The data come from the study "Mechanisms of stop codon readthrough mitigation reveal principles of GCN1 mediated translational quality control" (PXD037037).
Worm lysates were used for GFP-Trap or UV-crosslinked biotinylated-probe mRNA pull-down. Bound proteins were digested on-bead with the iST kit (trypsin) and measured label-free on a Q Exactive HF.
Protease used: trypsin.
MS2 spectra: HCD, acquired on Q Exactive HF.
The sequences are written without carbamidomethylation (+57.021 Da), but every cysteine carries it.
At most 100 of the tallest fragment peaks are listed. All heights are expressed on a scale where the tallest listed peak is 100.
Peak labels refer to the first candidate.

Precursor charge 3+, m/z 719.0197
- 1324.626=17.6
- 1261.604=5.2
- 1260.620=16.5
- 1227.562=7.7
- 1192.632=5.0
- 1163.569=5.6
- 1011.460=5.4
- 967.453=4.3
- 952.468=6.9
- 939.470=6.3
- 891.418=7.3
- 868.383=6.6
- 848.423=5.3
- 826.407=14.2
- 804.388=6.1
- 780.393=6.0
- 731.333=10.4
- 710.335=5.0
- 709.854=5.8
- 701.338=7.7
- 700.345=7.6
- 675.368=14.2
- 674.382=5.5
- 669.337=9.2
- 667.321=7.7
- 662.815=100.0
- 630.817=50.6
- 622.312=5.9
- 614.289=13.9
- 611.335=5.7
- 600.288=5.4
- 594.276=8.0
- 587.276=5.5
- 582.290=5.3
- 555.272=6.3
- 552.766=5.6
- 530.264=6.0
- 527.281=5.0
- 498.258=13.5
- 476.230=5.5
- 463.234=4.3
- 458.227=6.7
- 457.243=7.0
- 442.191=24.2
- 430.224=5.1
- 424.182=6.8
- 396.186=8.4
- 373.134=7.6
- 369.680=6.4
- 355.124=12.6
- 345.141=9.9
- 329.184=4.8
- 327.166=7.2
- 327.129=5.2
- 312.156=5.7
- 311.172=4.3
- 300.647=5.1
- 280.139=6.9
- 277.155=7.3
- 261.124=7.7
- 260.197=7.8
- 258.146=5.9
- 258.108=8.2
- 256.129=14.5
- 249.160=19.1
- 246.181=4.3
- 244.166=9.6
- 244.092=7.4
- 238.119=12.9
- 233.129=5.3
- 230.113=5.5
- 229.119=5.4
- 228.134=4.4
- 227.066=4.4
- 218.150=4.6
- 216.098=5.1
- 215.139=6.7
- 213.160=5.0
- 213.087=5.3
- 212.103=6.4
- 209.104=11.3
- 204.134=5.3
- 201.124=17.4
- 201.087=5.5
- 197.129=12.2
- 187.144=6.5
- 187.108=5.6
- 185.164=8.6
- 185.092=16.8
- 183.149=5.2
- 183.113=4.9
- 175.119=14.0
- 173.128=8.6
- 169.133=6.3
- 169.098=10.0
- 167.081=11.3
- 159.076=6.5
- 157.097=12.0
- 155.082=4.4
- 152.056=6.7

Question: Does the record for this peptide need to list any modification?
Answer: Yes, it bears oxidation on M17.

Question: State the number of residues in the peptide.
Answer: The peptide has 19 residues.

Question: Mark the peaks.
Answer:
175.119: y1 +R
731.333: y6
868.383: y7 +H
967.453: y8 +V
1227.562: y10 +PY
614.289: y10^2
1324.626: y11 +P
662.815: y11^2
891.418: y16^2
277.155: b2 +LY
804.388: y7-CH4SO
1163.569: y10-CH4SO
582.290: y10-CH4SO^2
1260.620: y11-CH4SO
630.817: y11-CH4SO^2
249.160: a2
212.103: int(SAA-H2O)
230.113: int(SAA)
238.119: int(PSA-H2O)
256.129: int(PSA)
258.108: int(AAD)
327.166: int(PSAA)
345.141: int(SAAD)
442.191: int(PSAAD)
457.243: int(PPYV)

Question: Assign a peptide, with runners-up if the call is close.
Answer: LYPSAADIPPYVHHGTM[Oxidation]NR - 99%